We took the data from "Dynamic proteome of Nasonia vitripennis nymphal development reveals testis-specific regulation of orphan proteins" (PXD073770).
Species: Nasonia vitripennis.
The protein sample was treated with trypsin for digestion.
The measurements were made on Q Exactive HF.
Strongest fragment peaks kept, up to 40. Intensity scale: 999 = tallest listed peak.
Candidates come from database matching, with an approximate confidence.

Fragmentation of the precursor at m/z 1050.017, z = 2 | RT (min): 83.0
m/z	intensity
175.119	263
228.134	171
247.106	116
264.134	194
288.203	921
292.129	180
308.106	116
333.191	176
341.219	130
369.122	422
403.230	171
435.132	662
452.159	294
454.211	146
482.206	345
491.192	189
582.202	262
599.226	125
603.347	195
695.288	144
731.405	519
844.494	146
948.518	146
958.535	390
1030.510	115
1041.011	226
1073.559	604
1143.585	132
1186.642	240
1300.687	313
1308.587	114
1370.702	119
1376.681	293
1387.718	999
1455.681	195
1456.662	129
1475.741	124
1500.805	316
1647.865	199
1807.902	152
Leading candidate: QYC(cam)FISNIDNLGATVDLR
Match confidence: 99%
Elemental formula: C91H143N25O30S
Explained intensity: 74%
Bonds covered: 14 of 17
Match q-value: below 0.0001
Source protein: UTP--glucose-1-phosphate uridylyltransferase (100122586, A0A7M7GF71)
Position in protein: 247-264
Neutral mass: 2098.019 Da
Residues the ladder does not order: Q1-Y2, G12-A13, T14-V15
Interpreted peaks: {"175.119": "y1+", "228.134": "int NI", "264.134": "a2+", "288.203": "y2+", "292.129": "b2+", "308.106": "int C(cam)F", "403.230": "y3+", "435.132": "b3-NH3+", "452.159": "b3+", "582.202": "b4-NH3+", "599.226": "b4+", "603.347": "y5+", "695.288": "b5-NH3+", "731.405": "y7+", "844.494": "y8+", "958.535": "y9+", "1041.011": "precursor-H2O++", "1073.559": "y10+", "1186.642": "y11+", "1300.687": "y12+", "1370.702": "y13-NH3+", "1387.718": "y13+", "1500.805": "y14+", "1647.865": "y15+", "1807.902": "y16+"}